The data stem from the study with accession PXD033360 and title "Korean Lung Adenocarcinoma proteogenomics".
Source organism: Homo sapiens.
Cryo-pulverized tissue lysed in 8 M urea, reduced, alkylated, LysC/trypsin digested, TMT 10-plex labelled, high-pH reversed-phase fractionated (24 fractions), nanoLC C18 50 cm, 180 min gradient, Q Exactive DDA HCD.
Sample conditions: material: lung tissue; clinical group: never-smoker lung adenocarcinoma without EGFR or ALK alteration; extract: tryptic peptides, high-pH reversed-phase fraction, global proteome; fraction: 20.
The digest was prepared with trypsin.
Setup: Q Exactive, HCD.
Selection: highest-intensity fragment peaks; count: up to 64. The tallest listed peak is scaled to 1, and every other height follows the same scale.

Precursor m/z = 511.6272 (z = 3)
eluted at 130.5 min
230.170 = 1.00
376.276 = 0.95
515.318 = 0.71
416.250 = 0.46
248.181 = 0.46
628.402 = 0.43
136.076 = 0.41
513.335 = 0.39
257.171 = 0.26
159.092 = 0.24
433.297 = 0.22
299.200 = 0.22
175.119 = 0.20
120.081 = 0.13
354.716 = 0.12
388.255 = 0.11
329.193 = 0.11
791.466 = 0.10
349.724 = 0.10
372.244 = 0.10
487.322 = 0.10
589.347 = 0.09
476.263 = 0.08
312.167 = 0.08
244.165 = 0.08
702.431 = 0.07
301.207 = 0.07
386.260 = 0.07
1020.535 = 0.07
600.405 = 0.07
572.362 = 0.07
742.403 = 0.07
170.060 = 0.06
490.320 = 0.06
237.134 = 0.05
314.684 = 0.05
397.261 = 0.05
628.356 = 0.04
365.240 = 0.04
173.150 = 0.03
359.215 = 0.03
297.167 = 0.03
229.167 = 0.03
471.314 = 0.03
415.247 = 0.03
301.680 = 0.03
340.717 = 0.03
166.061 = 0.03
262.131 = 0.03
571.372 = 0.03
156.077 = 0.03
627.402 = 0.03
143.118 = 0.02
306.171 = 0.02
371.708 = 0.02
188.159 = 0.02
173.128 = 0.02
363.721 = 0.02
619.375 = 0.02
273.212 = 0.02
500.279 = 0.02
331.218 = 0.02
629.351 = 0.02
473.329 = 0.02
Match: (+229.16)-WVIYNDHK(+229.16) 0.99
Formula: C67[13C]8H111N15[15N]2O17; Error: +2.9 ppm; Matched intensity: 64%; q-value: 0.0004; Source protein: Ubiquitin carboxyl-terminal hydrolase 13 (USP13, Q92995); Position in protein: 834-841; Protein's organism: Homo sapiens; Residues the ladder does not order: none
Fragment assignments:
| m/z | ion |
|---|---|
| 376.276 | y_1 |
| 513.335 | y_2 |
| 257.171 | y_2++ |
| 628.356 | y_3 |
| 314.684 | y_3++ |
| 742.403 | y_4 |
| 371.708 | y_4++ |
| 416.250 | b_1 |
| 515.318 | b_2 |
| 628.402 | b_3 |
| 791.466 | b_4 |
| 1020.535 | b_6 |
| 306.171 | y_3-NH3++ |
| 388.255 | a_1 |
| 487.322 | a_2 |
| 600.405 | a_3 |
| 136.076 | imm. Y |
| 159.092 | imm. W |
| 230.170 | whole tag |